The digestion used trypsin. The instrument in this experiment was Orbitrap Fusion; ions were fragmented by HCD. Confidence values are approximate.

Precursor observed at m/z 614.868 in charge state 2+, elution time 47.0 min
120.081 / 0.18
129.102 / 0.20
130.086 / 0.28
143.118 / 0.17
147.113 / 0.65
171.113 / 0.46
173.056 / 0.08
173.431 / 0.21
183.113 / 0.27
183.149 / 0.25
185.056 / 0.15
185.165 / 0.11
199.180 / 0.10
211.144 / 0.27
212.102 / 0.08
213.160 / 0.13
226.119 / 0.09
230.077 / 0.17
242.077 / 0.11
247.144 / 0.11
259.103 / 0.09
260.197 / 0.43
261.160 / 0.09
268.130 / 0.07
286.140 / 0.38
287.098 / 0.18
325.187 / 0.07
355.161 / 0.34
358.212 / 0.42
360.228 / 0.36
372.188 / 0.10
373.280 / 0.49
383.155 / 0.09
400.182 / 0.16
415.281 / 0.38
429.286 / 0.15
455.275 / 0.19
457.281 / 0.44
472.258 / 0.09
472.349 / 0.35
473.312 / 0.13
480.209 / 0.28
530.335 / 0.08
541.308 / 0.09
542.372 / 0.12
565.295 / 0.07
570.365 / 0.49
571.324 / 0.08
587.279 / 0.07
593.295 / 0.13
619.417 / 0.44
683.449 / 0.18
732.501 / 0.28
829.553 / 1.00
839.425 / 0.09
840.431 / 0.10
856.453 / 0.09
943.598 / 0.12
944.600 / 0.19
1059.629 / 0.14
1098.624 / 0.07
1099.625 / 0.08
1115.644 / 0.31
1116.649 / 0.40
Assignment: LGDNPLFVLIK
Match confidence: almost certain, 99%
Molecular formula: C59H97N13O15; Theoretical neutral mass: 1227.7227 Da; Share of listed intensity explained: 81%; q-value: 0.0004; Measured neutral mass: 1227.721 Da; Stretches of unproven order: none
Peak identities:
* 147.113 = y1
* 260.197 = y2
* 373.280 = y3
* 472.349 = y4
* 619.417 = y5
* 732.501 = y6
* 829.553 = y7
* 415.281 = y7 2+
* 943.598 = y8
* 1115.644 = y10
* 171.113 = b2
* 286.140 = b3
* 400.182 = b4
* 856.453 = b8
* 129.102 = y1-H2O
* 130.086 = y1-NH3
* 1098.624 = y10-NH3
* 268.130 = b3-H2O
* 383.155 = b4-NH3
* 480.209 = b5-NH3
* 593.295 = b6-NH3
* 839.425 = b8-NH3
* 143.118 = a2
* 372.188 = a4
* 173.056 = int GD
* 183.149 = int PL-CO
* 185.165 = int VL-CO
* 211.144 = int PL
* 212.102 = int NP
* 213.160 = int VL
* 230.077 = int DN
* 247.144 = int FV
* 261.160 = int LF
* 287.098 = int GDN
* 325.187 = int NPL
* 358.212 = int PLF
* 360.228 = int LFV
* 457.281 = int PLFV
* 472.258 = int NPLF
* 473.312 = int LFVL
* 570.365 = int PLFVL
* 683.449 = int PLFVLI
* 120.081 = immonium F
* 1099.625 = y10-NH3 isotope
* 1116.649 = y10 isotope